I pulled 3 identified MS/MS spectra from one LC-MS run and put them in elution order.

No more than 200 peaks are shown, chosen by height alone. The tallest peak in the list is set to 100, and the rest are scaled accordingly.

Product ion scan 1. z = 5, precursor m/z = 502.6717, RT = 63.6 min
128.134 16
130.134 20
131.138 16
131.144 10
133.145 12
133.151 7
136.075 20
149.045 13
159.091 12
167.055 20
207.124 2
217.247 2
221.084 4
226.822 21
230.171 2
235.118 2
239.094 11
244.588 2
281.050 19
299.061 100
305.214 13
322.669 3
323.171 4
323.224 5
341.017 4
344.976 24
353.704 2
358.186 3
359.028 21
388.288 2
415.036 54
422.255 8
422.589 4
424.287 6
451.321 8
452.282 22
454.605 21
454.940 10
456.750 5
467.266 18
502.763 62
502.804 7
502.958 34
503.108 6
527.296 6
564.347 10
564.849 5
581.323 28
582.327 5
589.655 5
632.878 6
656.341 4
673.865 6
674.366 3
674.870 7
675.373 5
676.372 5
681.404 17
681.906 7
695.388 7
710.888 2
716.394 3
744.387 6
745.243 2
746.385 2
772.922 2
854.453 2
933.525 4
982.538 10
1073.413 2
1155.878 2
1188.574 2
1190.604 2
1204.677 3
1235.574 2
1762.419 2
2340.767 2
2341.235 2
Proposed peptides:
1. [+304.2071]-FEYWAM[+15.9949]PHK[+304.2071]DEK[+304.2071] | 99%
Precursor error: -2.9 ppm; Neutral mass: 2508.322 Da
Peaks accounted for:
  128.13 reporter
  130.13 reporter
  131.14 reporter
  131.14 reporter
  133.15 reporter
  133.15 reporter
  136.08 imm Y
  159.09 imm W
  305.21 cleaved tag
  422.26 y5+++
  422.59 y5+++ M+1
  424.29 a1
  451.32 y1
  452.28 b1
  454.61 y6+++
  454.94 y6+++ M+1
  527.30 y8+++
  564.35 y4++
  564.85 y4++ M+1
  581.32 b2
  582.33 b2 M+1
  632.88 y5++
  681.40 y6++
  681.91 y6++ M+1
  695.39 y3
  716.39 a3
  744.39 b3

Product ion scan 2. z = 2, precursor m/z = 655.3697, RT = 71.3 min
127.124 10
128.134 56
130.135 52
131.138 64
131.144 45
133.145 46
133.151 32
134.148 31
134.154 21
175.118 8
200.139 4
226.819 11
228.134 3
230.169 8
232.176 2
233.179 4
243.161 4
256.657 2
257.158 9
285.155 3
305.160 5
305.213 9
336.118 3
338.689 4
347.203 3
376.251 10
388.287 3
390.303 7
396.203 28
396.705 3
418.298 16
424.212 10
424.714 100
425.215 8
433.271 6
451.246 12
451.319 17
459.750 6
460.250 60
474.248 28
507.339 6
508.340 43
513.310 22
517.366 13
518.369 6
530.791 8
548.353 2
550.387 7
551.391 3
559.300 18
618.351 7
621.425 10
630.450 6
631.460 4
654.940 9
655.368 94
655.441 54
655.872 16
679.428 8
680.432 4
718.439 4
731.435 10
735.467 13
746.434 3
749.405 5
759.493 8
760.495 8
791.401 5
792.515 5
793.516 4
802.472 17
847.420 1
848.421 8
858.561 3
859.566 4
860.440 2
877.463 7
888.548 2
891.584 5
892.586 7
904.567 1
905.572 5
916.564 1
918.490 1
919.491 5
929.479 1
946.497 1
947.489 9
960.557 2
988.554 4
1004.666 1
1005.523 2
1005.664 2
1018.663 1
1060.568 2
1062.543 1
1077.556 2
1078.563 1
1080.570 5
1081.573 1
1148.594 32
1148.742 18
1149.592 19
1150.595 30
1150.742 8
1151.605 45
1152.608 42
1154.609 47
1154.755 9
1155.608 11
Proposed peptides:
1. [+304.2071]-QQGLAWFR | 90%
Precursor error: -1.1 ppm; Neutral mass: 1308.725 Da
Peaks accounted for:
  127.12 reporter
  128.13 reporter
  130.14 reporter
  131.14 reporter
  131.14 reporter
  133.15 reporter
  133.15 reporter
  134.15 reporter
  134.15 reporter
  175.12 y1
  305.16 y2-NH3
  305.21 cleaved tag
  433.27 b1
  618.35 b3
  655.37 precursor++
  655.87 precursor++ M+1
  731.44 b4
  749.41 y6
  802.47 b5
  860.44 y7-NH3
  877.46 y7
  960.56 a6
  988.55 b6
Probably co-isolated: [+304.2071]-AHYDGVLGINIGK[+304.2071]/3 at m/z 655.72, with y1 451.32, y2 508.34, b2 513.31, y3 621.43, y4 735.47, b4 791.40, b5 848.42, y6 905.57, b6 947.49, b7 1060.57

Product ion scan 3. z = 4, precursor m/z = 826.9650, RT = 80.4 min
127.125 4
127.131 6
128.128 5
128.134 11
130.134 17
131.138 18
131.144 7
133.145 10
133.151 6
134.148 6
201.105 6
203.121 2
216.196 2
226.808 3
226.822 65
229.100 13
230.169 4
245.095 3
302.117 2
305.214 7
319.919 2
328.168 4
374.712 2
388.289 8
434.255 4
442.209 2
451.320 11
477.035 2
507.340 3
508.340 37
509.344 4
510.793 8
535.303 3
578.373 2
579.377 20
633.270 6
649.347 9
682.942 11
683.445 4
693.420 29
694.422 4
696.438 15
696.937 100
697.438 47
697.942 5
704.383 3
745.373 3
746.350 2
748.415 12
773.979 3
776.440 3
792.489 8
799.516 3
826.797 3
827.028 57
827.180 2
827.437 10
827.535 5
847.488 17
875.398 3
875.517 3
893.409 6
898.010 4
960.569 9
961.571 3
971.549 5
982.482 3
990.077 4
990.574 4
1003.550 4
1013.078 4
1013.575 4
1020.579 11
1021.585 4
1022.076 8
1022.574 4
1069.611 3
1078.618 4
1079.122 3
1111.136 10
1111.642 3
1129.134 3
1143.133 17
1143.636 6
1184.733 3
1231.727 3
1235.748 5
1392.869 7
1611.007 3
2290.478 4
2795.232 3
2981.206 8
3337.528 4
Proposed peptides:
1. [+304.2071]-ETNVVLK[+304.2071]PGM[+15.9949]TFTIEPMVNAGK[+304.2071] | 99%
Precursor error: -2.5 ppm; Neutral mass: 3303.831 Da
Peaks accounted for:
  127.13 reporter
  127.13 reporter
  128.13 reporter
  128.13 reporter
  130.13 reporter
  131.14 reporter
  131.14 reporter
  133.15 reporter
  133.15 reporter
  134.15 reporter
  201.11 internal-PM-CO
  229.10 internal-PM
  302.12 internal-PGM[+15.9949]
  305.21 cleaved tag
  328.17 internal-PMV
  434.26 b1
  442.21 internal-PMVN
  451.32 y1
  508.34 y2
  509.34 y2 M+1
  510.79 y7++
  535.30 b2
  579.38 y3
  649.35 b3
  693.42 y4
  694.42 y4 M+1
  696.94 b7++
  697.44 b7++ M+1
  697.94 b7++ M+2
  748.42 b4
  773.98 b9++
  792.49 y5
  847.49 b5
  898.01 b11++
  960.57 b6
  961.57 b6 M+1
  971.55 b12++
  1003.55 y7-NH3
  1013.08 b13-H2O++
  1013.58 b13-H2O++ M+1
  1020.58 y7
  1021.59 y7 M+1
  1022.08 b13++
  1022.57 b13++ M+1
  1069.61 b14-H2O++
  1078.62 b14++
  1079.12 b14++ M+1
  1143.13 b15++
  1143.64 b15++ M+1
  1392.87 b7

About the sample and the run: The proteins were cleaved with trypsin. Instrument = Orbitrap Fusion Lumos.